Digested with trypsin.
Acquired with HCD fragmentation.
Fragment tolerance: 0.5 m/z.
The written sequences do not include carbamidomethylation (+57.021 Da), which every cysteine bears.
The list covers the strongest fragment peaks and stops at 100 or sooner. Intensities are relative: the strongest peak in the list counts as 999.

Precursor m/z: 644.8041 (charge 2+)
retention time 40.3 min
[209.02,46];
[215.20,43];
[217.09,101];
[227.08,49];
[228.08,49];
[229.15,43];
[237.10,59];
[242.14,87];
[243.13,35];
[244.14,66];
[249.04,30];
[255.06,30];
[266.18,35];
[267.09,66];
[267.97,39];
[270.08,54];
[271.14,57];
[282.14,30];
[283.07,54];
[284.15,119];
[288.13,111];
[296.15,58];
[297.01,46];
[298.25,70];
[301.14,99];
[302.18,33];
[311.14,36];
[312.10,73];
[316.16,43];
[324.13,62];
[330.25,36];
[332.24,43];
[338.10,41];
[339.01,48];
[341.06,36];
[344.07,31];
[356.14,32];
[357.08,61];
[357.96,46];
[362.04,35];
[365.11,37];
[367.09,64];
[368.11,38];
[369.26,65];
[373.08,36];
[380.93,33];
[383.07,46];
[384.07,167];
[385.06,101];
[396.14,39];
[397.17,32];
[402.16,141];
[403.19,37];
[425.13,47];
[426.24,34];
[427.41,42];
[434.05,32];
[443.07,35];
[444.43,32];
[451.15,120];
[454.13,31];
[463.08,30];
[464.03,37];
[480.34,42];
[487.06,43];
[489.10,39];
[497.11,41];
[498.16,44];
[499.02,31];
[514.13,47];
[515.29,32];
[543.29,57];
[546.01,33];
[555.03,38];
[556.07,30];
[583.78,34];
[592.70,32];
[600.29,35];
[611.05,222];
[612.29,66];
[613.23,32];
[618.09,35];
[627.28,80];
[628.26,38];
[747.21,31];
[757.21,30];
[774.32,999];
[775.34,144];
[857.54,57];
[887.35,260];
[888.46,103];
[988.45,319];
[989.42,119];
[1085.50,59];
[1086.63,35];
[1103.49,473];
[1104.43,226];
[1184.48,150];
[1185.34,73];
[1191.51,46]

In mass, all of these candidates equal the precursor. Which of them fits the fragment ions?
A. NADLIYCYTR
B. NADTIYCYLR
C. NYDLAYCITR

Answer: B
Ion types: b and y; matched: 3 for A, 11 for B and 1 for C.

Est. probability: 99%
Fragment assignments: y2-NH3 271.14, b3-H2O 283.07, b3-NH3 284.15, y2 288.13, b3 301.14, b4-H2O 384.07, b4 402.16, b4 13C 403.19, y3 451.15, b5-H2O 497.11, b5-NH3 498.16, y5 774.32, y5 13C 775.34, y6 887.35, y6 13C 888.46, y7 988.45, y7 13C 989.42, y8-H2O 1085.50, y8-H2O 13C 1086.63, y8 1103.49, y8 13C 1104.43